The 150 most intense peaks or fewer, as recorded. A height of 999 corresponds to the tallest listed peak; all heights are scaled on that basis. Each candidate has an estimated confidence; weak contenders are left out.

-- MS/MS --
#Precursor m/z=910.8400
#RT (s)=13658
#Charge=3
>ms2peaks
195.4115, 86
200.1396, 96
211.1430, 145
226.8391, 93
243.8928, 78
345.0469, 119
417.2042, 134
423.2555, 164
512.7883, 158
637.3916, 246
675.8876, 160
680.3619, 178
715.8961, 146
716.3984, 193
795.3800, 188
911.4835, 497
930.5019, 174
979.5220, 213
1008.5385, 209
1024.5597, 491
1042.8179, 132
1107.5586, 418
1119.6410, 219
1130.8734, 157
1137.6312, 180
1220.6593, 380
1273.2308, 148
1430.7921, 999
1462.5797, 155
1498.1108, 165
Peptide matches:
  QVESPLLSGLLYPLLQALDEQYLK - fairly high, 90%
Modifications: none
Elemental formula: C127H204N28O38
Calculated mass: 2729.4891 Da
Error: +3.3 ppm
Share of listed intensity explained: 62%
Cleavages seen: 9 of 23
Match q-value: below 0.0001
Protein match: Tyrosine--tRNA ligase (yars-1, G5ED95)
Residues: 166-189
Organism: Caenorhabditis elegans
Precursor neutral mass: 2729.498 Da
Order taken from the database: Q1-L10, P13-L14, A17-L18, E20-Q21, Y22-K24
Peaks accounted for:
a2	200.1396
int(PL)	211.1430
y3	423.2555
y5	680.3619
y12^2	715.8961
y12^2 13C	716.3984
y6	795.3800
y16-17^2	930.5019
y8	979.5220
b10	1024.5597
y9	1107.5586
b11-18	1119.6410
b11	1137.6312
y10	1220.6593
y12	1430.7921

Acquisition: organism=Caenorhabditis elegans. About 4000 worms per sample lysed with a TissueLyser II, in-solution tryptic digestion, micro-SPE clean-up, LC-MS/MS on a Q Exactive. Conditions of this sample: material: whole worms; extract: tryptic digest of worm lysate. The protein sample was treated with trypsin for digestion. Mass spectrometer used: Q Exactive.